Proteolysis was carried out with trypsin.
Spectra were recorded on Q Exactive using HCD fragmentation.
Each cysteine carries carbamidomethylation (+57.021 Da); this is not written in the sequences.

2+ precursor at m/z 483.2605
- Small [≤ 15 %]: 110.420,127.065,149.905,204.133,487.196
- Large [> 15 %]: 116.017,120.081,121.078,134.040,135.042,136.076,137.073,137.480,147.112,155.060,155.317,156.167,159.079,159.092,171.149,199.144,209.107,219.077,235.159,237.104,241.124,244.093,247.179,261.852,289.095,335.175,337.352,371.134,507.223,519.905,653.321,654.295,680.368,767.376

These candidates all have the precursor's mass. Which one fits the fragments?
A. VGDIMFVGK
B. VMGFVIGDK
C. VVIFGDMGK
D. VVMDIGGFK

C, VVIFGDMGK.

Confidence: 99%
Labelled peaks: a2 = 171.149, b2 = 199.144, y6 = 654.295, y7 = 767.376, Imm-F = 120.081, y3 = 335.175, y1 = 147.112, y5 = 507.223, y2 = 204.133